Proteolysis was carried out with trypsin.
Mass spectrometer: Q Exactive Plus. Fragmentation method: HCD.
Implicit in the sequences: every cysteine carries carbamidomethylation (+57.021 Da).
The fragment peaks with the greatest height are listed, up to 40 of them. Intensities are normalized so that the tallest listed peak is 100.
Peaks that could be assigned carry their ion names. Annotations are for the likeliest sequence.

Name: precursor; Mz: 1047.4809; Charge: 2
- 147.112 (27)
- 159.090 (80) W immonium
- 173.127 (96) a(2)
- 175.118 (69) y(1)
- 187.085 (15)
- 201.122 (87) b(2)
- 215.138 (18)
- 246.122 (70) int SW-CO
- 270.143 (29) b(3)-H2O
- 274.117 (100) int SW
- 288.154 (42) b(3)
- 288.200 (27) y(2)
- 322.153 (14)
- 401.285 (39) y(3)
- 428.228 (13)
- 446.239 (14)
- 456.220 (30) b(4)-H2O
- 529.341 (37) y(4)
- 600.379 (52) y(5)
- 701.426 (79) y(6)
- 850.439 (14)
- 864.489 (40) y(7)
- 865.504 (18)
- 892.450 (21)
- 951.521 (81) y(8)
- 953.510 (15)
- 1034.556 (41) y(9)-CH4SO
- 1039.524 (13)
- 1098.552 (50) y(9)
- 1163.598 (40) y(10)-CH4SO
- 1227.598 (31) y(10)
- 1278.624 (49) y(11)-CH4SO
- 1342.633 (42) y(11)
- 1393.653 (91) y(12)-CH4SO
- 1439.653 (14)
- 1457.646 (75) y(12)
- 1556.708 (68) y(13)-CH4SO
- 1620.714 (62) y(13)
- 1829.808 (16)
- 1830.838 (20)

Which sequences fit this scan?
{"TVSWYDN[Deamidated]EM[Oxidation]SYTAQLIR": 0.99}

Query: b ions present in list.
b2 and b3.

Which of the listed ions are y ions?
y1, y2, y3, y4, y5, y6, y7, y8, y9, y10, y11, y12 and y13.

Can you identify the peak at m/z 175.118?
The ion y(1) gives the peak at m/z 175.118; it corresponds to the last residue (R), charge 1+.